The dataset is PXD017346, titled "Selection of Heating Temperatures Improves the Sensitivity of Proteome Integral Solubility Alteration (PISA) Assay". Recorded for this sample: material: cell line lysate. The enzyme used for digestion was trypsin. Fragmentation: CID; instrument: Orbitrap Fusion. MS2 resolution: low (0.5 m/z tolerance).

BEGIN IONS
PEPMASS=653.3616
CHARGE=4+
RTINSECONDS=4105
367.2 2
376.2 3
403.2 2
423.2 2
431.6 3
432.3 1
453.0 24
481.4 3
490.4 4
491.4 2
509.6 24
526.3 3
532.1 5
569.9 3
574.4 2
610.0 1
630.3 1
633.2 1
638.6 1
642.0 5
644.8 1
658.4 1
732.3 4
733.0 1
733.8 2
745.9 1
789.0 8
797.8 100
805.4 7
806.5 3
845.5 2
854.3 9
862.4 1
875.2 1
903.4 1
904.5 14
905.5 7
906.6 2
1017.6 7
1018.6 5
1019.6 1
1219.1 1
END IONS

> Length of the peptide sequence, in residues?
18 residues in total.

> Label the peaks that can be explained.
376.2 -> y1 +K(tmt), 490.4 -> y2 +N, 431.6 -> y5^2+ +EDQ, 481.4 -> y6^2+ +V, 797.8 -> y11^2+, 854.3 -> y12^2+ +I, 805.4 -> b5, 904.5 -> b6 +V, 453.0 -> b6^2+, 1017.6 -> b7 +I, 509.6 -> b7^2+, 732.3 -> b11^2+, 642.0 -> b10-18^2+, 491.4 -> y2 isotope, 806.5 -> b5 isotope, 905.5 -> b6 isotope, 1018.6 -> b7 isotope

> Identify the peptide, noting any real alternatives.
(tmt)-VISEFVIPSVYWVEDQNK(tmt) (0.99)

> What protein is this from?
E3 ubiquitin-protein ligase makorin-2 (MKRN2, Q9H000), residues 293 to 310.

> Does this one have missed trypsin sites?
Zero.